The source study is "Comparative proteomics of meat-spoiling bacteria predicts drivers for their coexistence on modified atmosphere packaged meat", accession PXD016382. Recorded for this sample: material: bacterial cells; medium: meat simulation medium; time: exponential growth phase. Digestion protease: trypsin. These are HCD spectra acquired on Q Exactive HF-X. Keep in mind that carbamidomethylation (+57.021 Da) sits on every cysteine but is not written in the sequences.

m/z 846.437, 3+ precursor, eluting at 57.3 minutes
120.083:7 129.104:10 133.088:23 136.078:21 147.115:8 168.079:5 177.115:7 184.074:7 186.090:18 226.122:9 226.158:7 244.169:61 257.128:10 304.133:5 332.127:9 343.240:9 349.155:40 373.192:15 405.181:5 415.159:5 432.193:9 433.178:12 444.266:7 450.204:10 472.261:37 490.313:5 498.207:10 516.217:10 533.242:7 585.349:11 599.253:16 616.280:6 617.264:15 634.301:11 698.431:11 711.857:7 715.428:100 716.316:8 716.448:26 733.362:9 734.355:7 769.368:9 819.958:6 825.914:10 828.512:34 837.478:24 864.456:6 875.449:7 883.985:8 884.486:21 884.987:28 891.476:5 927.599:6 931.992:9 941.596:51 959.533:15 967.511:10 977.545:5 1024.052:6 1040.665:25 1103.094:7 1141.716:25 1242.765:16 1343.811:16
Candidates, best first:
* GSGMSALALVLN(deam)DKGFNVQGSDVEK (leaning, 75%)
* GSGMSALALVLNDKGFN(deam)VQGSDVEK (doubtful, 10%)
The site of the modification is ambiguous.
Species: Carnobacterium divergens | Measured neutral mass: 2536.289 Da
Annotated peaks under the best match:
120.083 7 imm(F)
129.104 10 y1-H2O
133.088 23 none
136.078 21 none
147.115 8 y1
168.079 5 none
177.115 7 none
184.074 7 b3-H2O
186.090 18 none
226.122 9 none
226.158 7 none
244.169 61 none
257.128 10 none
304.133 5 none
332.127 9 none
343.240 9 none
349.155 40 none
373.192 15 none
405.181 5 none
415.159 5 none
432.193 9 none
433.178 12 none
444.266 7 none
450.204 10 none
472.261 37 none
490.313 5 none
498.207 10 none
516.217 10 none
533.242 7 none
585.349 11 none
599.253 16 none
616.280 6 none
617.264 15 none
634.301 11 none
698.431 11 none
711.857 7 y13(2+)
715.428 100 none
716.316 8 none
716.448 26 none
733.362 9 none
734.355 7 none
769.368 9 y14(2+)
819.958 6 none
825.914 10 y15(2+)
828.512 34 none
837.478 24 none
864.456 6 none
875.449 7 y16(2+)
883.985 8 none
884.486 21 none
884.987 28 none
891.476 5 none
927.599 6 none
931.992 9 y17(2+)
941.596 51 none
959.533 15 none
967.511 10 y18(2+)
977.545 5 none
1024.052 6 y19(2+)
1040.665 25 none
1103.094 7 y21(2+)
1141.716 25 none
1242.765 16 none
1343.811 16 none